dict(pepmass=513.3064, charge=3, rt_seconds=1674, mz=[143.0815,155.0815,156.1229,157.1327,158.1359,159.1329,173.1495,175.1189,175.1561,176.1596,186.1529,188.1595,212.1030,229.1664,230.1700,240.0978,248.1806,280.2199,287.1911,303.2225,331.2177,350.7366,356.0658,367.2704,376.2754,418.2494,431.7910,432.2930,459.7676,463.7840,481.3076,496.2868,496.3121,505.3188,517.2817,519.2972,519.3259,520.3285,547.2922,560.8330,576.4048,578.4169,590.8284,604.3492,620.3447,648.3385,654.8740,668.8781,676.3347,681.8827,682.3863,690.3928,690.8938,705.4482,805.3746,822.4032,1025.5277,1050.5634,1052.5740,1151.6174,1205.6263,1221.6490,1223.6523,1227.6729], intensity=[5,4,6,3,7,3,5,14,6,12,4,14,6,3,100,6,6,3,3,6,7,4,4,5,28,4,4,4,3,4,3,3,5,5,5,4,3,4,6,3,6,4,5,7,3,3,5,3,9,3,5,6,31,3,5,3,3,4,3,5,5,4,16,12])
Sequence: [TMT6plex]-TSEEEK[TMT6plex]K[TMT6plex]
Estimated confidence: high, 99%
Modified residues: a TMT 6/10/11-plex tag on the N-terminus, a TMT 6/10/11-plex tag on K6 and a TMT 6/10/11-plex tag on K7 | Precursor mass error: +0.4 ppm | Intensity explained: 42% | Bond coverage: 6 of 6 | Protein's organism: Mus musculus | Residues whose order the peaks leave open: none
Interpreted peaks:
230.1700 → intact tag
303.2225 → a1
331.2177 → b1
367.2704 → y2^2
376.2754 → y1
418.2494 → b2
431.7910 → y3^2
432.2930 → y3^2 13C
496.3121 → y4^2
519.2972 → a3
547.2922 → b3
560.8330 → y5^2
604.3492 → y6^2
648.3385 → a4
676.3347 → b4
805.3746 → b5

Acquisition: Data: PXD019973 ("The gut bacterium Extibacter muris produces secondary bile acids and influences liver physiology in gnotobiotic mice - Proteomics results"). The sample is from Mus musculus. Sample details: material: liver. enzyme=trypsin. Measured on Q Exactive HF.